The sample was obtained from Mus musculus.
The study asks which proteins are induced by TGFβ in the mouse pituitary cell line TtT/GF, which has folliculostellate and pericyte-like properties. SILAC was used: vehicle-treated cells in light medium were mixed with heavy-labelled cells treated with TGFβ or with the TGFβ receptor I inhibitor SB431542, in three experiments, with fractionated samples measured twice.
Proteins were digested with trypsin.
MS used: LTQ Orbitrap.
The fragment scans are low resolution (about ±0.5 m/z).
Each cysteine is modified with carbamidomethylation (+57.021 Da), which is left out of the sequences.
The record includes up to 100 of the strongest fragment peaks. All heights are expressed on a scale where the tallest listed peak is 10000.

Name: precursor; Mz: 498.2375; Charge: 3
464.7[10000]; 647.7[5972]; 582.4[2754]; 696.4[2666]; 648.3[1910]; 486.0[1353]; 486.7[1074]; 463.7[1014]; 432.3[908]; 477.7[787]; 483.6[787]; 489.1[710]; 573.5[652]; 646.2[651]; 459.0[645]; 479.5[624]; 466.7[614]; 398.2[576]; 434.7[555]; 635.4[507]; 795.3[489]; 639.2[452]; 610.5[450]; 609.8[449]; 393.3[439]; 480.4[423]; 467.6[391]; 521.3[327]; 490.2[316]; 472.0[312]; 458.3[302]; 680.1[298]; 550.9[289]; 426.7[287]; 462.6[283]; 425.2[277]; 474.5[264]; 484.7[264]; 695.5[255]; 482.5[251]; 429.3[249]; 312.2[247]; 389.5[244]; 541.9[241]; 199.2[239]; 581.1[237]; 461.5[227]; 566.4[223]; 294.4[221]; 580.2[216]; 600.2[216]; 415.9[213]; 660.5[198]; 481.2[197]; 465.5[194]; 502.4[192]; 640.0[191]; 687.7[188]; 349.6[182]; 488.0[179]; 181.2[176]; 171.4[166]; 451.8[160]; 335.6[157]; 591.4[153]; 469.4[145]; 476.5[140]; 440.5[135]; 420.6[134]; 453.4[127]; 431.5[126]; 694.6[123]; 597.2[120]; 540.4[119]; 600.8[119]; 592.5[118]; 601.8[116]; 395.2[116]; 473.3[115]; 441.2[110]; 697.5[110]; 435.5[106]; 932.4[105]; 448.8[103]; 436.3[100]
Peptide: TPMCAHCNQVIR(+6.02) - confident
Mods: a heavy SILAC label on R12
Precursor error: +4.4 ppm
Explained intensity: 54%
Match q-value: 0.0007
Taxon: Mus musculus
Measured neutral mass: 1491.691 Da
Annotation:
199.2,b2
294.4,y2
393.3,y3
398.2,y6^2+
432.3,y10^3+
464.7,y11^3+
486.7,b8^2+
521.3,y4
550.9,b9^2+
582.4,y9^2+
635.4,y5
647.7,y10^2+
696.4,y11^2+
795.3,y6